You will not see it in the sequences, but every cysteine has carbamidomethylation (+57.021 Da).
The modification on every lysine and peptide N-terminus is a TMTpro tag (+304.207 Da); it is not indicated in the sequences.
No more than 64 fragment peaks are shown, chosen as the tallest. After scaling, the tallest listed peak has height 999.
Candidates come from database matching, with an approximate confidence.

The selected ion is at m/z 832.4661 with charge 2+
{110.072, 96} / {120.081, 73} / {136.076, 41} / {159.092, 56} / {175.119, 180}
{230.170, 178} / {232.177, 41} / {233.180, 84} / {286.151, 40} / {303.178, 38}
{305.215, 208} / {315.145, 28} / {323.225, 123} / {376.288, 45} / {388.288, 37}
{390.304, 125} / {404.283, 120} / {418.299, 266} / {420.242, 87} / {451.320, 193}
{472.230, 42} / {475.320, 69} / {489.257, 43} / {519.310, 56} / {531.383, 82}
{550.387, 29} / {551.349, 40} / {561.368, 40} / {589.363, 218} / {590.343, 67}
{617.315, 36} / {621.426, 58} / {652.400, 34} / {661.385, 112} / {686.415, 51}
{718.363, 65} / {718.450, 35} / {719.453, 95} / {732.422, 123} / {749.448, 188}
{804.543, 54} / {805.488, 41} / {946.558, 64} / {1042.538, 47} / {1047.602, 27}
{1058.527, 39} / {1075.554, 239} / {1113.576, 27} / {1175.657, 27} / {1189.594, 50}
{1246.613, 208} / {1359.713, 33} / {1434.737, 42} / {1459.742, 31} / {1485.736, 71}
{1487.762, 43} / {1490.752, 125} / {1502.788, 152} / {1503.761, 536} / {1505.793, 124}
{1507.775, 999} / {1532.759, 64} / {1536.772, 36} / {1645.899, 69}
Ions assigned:
y1: 175.119
y2: 303.178
y3: 489.257
y4: 617.315
y5: 718.363
b1: 418.299
b2: 475.320
b3: 589.363
b4: 686.415
b6: 946.558
y2-17: 286.151
y3-17: 472.230
a1: 390.304
a3: 561.368
F immonium: 120.081
W immonium: 159.092
cleaved tag: 305.215
Top hit: LGNPFLTQWQR
Match confidence: confident, 99%
Could also be: none close
Modified residues: only the fixed ones
Formula: C71[13C]7H119N19[15N]2O19
Monoisotopic mass: 1662.9167 Da
Precursor error: +0.6 ppm
Backbone bonds with an ion: 9 of 10
Order taken from the database: F5-L6

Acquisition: The sample derives from Python bivittatus. The sample: material: heart ventricle tissue; mixed: pooled feeding timepoints (TMT multiplex). Digestion: trypsin. Spectrometer: Q Exactive HF-X. These are deconvoluted peaks, so an ion of higher charge, the precursor included, can appear at its 1+ m/z.